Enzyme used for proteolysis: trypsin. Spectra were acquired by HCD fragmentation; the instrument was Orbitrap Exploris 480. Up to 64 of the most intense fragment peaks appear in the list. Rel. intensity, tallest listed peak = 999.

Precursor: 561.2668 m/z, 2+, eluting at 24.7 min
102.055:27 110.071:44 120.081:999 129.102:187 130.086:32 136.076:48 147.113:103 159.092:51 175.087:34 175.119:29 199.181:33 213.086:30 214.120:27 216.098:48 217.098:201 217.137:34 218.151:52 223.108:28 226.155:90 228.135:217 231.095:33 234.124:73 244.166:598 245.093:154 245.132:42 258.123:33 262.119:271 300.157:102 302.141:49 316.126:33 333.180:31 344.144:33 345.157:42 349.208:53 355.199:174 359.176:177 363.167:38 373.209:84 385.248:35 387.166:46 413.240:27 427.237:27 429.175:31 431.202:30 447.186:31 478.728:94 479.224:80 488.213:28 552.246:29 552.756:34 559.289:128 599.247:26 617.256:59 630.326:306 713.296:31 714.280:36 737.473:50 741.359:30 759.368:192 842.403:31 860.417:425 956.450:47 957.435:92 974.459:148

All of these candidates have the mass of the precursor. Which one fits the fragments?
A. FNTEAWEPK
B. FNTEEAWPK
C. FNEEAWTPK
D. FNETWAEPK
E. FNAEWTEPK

FNTEAWEPK, labeled A.

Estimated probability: 0.99
Assigned peaks: 102.06 [E immonium], 120.08 [F immonium], 129.10 [y1-H2O], 130.09 [y1-NH3], 147.11 [y1], 159.09 [W immonium], 216.10 [int NT], 226.16 [y2-H2O], 234.12 [a2], 244.17 [y2], 245.09 [b2-NH3], 258.12 [int AW], 262.12 [b2], 345.16 [b3-H2O], 355.20 [y3-H2O], 363.17 [b3], 373.21 [y3], 387.17 [int EAW], 478.73 [y8-H2O^2], 479.22 [y8-NH3^2], 488.21 [int TEAW], 552.76 [precursor-NH3^2], 559.29 [y4], 630.33 [y5], 741.36 [y6-H2O], 759.37 [y6], 842.40 [y7-H2O], 860.42 [y7], 956.45 [y8-H2O], 957.44 [y8-NH3], 974.46 [y8]